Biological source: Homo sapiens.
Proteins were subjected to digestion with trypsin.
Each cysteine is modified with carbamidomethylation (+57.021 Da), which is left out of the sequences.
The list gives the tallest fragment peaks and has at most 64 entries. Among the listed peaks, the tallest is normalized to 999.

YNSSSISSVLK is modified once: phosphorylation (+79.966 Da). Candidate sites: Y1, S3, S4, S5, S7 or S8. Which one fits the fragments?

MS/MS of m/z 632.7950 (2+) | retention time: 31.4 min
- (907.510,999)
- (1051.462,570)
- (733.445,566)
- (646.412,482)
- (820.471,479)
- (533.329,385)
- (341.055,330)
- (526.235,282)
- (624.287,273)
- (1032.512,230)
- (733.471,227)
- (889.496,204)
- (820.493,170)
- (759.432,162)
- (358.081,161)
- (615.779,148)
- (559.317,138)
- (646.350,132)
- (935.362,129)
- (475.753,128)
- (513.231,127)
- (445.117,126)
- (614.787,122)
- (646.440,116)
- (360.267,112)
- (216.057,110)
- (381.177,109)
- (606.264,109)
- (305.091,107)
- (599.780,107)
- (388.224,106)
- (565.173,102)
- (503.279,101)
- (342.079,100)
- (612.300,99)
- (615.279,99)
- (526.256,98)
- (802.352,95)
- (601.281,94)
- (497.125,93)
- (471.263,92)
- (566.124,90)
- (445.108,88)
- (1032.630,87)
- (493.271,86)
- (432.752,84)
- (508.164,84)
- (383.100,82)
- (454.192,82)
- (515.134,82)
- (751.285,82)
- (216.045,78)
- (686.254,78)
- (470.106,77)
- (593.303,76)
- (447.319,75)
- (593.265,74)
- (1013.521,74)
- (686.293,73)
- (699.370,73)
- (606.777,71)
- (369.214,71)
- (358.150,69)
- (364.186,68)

Placement on Y1 fits b2 at 358.081 and y9 at 907.510; placement on S3 does not. ion(s): b2 at 358.081, y8 at 820.471 and y9 at 907.510 | fits: Y1 | does not fit: S4. Putting the modification on Y1 matches y7 at 733.445, y8 at 820.471 and y9 at 907.510; putting it on S5 does not. The modification is placed on Y1, which gives Y(ph)NSSSISSVLK.

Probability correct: 99%
Annotated peaks:
- 533.329: y5
- 646.412: y6
- 733.445: y7
- 820.471: y8
- 907.510: y9
- 358.081: b2
- 445.108: b3
- 889.496: y9-H2O
- 341.055: b2-NH3
- 216.045: a1
- 624.287: p-NH3^2